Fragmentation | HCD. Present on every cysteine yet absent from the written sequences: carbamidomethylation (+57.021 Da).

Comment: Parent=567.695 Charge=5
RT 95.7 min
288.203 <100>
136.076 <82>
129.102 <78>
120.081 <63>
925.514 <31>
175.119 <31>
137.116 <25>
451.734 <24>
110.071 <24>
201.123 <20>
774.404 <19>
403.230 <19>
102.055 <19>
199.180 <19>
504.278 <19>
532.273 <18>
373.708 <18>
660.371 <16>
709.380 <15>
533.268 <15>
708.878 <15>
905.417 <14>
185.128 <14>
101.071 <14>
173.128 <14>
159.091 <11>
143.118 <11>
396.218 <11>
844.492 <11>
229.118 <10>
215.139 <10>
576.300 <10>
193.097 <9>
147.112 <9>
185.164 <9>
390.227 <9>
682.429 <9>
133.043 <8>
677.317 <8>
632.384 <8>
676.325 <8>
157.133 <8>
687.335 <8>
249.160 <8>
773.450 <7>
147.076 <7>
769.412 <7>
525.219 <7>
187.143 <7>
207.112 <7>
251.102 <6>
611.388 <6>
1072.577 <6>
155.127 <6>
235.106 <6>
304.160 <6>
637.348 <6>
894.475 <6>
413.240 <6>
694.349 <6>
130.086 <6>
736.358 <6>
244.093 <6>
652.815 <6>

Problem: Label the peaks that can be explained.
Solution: 175.119 [y1 +R]; 288.203 [y2 +L]; 403.230 [y3 +D]; 532.273 [y4 +E]; 660.371 [y5 +K]; 773.450 [y6 +L]; 844.492 [y7 +A]; 637.348 [b5]; 774.404 [b6 +H]; 451.734 [b7^2+ +Q]; 533.268 [b8^2+ +Y]; 157.133 [IA-CO internal]; 185.128 [IA internal]; 201.123 [DL-CO internal]; 207.112 [YA-CO internal]; 229.118 [DL internal]; 235.106 [YA internal]; 101.071 [imm. Q]; 102.055 [imm. E]; 110.071 [imm. H]; 120.081 [imm. F]; 136.076 [imm. Y]

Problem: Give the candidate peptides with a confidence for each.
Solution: FLRGYHQYAYDGKDYIALKEDLR [secure]